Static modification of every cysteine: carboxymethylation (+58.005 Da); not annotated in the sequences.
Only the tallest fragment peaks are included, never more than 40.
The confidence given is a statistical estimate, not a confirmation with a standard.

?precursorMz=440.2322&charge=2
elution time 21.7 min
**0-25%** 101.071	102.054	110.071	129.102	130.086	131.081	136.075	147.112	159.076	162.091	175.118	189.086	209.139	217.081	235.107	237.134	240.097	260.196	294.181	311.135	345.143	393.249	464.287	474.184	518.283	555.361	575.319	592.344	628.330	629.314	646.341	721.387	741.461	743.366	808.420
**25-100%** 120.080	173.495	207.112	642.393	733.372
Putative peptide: ASEQAVFK
P(correct): 99%
Monoisotopic mass: 878.4498 Da
Mass error: +0.1 ppm
Share of listed intensity explained: 44%
Bonds covered: 7 of 7
Order not fixed by the main ion series: none
Annotated peaks: 101.071 -> imm Q, 102.054 -> imm E, 120.080 -> imm F, 129.102 -> y1-H2O, 130.086 -> y1-NH3, 131.081 -> a2, 147.112 -> y1, 159.076 -> b2, 294.181 -> y2, 393.249 -> y3, 464.287 -> y4, 575.319 -> y5-NH3, 592.344 -> y5, 721.387 -> y6, 808.420 -> y7

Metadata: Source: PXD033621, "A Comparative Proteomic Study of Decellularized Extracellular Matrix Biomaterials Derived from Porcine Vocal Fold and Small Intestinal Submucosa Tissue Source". Sampled organism(s): Sus scrofa. The sample: material: vocal fold; treatment: decellularized. Digested with trypsin. Instrument: Orbitrap Fusion.